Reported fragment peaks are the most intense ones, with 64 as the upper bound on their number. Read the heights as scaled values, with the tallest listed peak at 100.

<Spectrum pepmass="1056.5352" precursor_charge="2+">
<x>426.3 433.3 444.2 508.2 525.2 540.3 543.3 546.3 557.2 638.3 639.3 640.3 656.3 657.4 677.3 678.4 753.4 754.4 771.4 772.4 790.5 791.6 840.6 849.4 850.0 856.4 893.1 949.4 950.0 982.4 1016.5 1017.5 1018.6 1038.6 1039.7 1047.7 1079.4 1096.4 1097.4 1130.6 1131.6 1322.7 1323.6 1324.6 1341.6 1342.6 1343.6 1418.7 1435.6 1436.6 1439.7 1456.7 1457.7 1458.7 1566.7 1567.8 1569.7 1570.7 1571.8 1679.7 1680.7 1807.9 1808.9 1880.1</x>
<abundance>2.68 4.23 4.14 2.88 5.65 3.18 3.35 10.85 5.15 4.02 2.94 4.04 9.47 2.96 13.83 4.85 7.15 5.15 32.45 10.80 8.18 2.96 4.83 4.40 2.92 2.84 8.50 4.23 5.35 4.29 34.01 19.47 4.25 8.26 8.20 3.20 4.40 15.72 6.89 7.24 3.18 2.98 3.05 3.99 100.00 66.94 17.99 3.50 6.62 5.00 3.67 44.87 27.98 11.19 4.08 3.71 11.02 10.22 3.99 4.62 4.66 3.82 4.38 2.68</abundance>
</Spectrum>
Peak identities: y4 at 433.3, b5-H2O at 525.2, b5 at 543.3, y5 at 546.3, b6-H2O at 638.3, b6 at 656.3, b6 iso1 at 657.4, y6 at 677.3, y6 iso1 at 678.4, b7-H2O at 753.4, b7 at 771.4, y7 at 790.5, y7 iso1 at 791.6, y15++ at 849.4, y16++ at 893.1, y17++ at 949.4, b9 at 982.4, y9 at 1016.5, y9 iso1 at 1017.5, precursor-H2O++ at 1047.7, b10-NH3 at 1079.4, b10 at 1096.4, b10 iso1 at 1097.4, y10 at 1130.6, y10 iso1 at 1131.6, b12 at 1322.7, y12-H2O at 1323.6, y12-NH3 at 1324.6, y12 at 1341.6, y12 iso1 at 1342.6, b13-NH3 at 1418.7, b13 at 1435.6, b13 iso1 at 1436.6, y13-NH3 at 1439.7, y13 at 1456.7, y13 iso1 at 1457.7, b14 at 1566.7, b14 iso1 at 1567.8, y14 at 1569.7, y14 iso1 at 1570.7, b15 at 1679.7, b16 at 1807.9, b16 iso1 at 1808.9
Candidates:
  VDLSQLDPNNPELMLQASK	very high
Molecular formula: C90H150N24O32S
Monoisotopic mass: 2111.0569 Da
Mass error: -0.5 ppm
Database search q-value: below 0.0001
Order taken from the database: V1-D2, P8-N9, P11-E12, A17-K19

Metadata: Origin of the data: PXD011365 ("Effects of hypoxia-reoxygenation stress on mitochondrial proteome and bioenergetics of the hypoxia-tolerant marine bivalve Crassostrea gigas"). The origin of the sample is Magallana gigas. Experimental condition: material: gill mitochondria; extract: phosphoprotein-enriched mitochondrial proteins. Protease used: trypsin. Fragments were measured at unit resolution, so match them within 0.5 m/z.